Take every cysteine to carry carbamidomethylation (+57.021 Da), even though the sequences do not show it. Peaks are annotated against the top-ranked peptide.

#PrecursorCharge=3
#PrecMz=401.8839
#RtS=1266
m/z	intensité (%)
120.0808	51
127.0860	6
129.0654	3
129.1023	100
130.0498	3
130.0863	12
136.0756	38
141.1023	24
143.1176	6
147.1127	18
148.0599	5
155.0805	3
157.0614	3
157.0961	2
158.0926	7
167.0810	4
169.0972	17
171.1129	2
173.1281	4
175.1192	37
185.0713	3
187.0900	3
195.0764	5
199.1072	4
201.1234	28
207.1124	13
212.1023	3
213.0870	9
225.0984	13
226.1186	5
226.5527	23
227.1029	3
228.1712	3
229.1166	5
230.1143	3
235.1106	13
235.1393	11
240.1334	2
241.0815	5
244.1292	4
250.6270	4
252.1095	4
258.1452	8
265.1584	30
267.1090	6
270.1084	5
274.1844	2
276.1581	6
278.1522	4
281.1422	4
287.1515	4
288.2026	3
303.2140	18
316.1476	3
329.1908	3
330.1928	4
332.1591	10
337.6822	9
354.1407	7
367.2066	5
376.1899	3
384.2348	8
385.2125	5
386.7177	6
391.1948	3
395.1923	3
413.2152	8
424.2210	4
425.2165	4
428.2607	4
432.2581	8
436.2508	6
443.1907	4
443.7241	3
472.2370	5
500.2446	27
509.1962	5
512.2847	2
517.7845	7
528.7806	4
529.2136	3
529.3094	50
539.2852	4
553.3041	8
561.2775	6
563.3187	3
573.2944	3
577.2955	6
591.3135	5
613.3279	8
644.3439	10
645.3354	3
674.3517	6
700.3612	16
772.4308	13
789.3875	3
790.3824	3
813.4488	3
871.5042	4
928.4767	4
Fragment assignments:
| m/z | ion |
|---|---|
| 120.0808 | F immonium |
| 129.1023 | y1-H2O |
| 130.0863 | y1-NH3 |
| 147.1127 | y1 |
| 207.1124 | y3(2+) |
| 244.1292 | b4-NH3(2+) |
| 250.6270 | y4(2+) |
| 258.1452 | y2-H2O |
| 276.1581 | y2 |
| 287.1515 | b5-H2O(2+) |
| 316.1476 | DLS internal |
| 354.1407 | SHE internal |
| 391.1948 | b3 |
| 413.2152 | y3 |
| 425.2165 | SISH internal |
| 500.2446 | y4 |
| 528.7806 | y9(2+) |
| 563.3187 | a5 |
| 573.2944 | b5-H2O |
| 591.3135 | b5 |
| 613.3279 | y5 |
| 700.3612 | y6 |
| 813.4488 | y7 |
| 928.4767 | b8 |
Peptide call: FKDLSISHEK (50%); FKDISISHEK (50%)
These differ only by I and L, which have the same mass.
Measured neutral mass: 1202.630 Da

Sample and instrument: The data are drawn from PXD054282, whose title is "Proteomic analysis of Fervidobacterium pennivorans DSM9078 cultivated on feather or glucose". The sample was obtained from Fervidobacterium pennivorans DSM 9078. The sample: strain: DSM 9078; genome: CP003260. Protease for the digest: trypsin. Instrument | Orbitrap Exploris 480.